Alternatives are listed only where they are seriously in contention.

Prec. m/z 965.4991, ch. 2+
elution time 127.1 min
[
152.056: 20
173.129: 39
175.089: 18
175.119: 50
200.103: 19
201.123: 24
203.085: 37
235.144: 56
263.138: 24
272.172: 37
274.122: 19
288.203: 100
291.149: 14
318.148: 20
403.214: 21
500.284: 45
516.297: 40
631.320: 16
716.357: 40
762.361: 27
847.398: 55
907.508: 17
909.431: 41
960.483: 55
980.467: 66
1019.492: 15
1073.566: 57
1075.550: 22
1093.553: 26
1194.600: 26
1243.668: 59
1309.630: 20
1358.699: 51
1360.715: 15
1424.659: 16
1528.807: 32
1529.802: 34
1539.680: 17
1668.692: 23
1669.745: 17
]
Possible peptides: {"MAAQGLDGLLLMSEPDLR": "90%"}
Modified residues: none
From protein: Metallopeptidase, family M24 (SPO2440, Q5LQP8)
Taxon: Ruegeria pomeroyi
Measured neutral mass: 1928.984 Da
Residues whose order the peaks leave open: M1-A2, G5-L6, G8-L9, S13-E14, P15-D16
Fragment matches: 175.119 (y1+), 288.203 (y2+), 500.284 (y4+), 716.357 (y6+), 847.398 (y7+), 960.483 (y8+), 1073.566 (y9+), 1243.668 (y11+), 1358.699 (y12+), 1528.807 (y14+), 203.085 (b2+), 274.122 (b3+), 175.089 (a2+), 200.103 (int(AQ)), 1529.802 (y14+ iso1)
Further peaks fit a co-eluting peptide: VYEDDDTLAFMDIMPR (2+), giving 263.138 (b2+), 272.172 (y2+), 403.214 (y3+), 516.297 (y4+), 631.320 (y5+), 762.361 (y6+), 909.431 (y7+), 980.467 (y8+), 1093.553 (y9+), 1194.600 (y10+), 1309.630 (y11+), 1424.659 (y12+), 1539.680 (y13+)

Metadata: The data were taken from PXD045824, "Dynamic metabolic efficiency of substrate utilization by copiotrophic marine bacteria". Species listed for the study: Alteromonas macleodii and Ruegeria pomeroyi DSS-3. The sample: strain: DSS-3; material: cells; medium: glucose + acetate. The peptides result from digestion with trypsin. Instrument used: Orbitrap Fusion.